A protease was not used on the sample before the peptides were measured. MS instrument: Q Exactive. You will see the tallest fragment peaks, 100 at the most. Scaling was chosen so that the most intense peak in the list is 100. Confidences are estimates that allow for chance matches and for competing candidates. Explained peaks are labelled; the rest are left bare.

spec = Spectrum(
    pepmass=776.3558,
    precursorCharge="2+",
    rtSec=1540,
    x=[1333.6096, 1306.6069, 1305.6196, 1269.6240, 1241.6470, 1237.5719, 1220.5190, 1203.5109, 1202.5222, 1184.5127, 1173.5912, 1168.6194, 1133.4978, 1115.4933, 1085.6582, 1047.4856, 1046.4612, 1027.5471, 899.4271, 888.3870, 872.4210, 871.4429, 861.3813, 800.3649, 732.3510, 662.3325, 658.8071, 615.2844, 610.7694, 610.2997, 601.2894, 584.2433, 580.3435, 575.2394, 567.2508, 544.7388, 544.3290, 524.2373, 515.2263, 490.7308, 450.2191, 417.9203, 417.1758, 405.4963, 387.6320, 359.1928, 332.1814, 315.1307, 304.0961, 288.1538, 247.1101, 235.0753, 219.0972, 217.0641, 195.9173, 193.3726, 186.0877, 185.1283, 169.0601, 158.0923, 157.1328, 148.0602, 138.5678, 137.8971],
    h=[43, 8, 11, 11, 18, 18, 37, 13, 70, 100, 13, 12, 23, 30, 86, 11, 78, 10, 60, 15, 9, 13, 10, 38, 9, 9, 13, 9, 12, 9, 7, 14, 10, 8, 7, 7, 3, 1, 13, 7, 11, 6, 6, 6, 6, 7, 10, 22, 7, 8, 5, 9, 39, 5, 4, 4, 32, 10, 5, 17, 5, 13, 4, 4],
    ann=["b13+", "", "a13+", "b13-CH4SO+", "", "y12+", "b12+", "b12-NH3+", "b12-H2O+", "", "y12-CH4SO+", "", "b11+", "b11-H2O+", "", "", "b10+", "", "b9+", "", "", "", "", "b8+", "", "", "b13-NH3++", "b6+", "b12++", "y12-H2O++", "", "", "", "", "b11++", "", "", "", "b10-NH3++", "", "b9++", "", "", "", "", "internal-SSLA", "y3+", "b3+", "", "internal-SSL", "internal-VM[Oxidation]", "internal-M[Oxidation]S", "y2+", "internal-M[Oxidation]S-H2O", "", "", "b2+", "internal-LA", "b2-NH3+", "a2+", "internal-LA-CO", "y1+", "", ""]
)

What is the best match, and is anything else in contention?
NAESGRGQVM[Oxidation]SSLAE [99%]

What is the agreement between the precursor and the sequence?
A theoretical m/z of 776.3570 puts the error at -1.6 ppm.

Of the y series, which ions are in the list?
y1, y2, y3 and y12.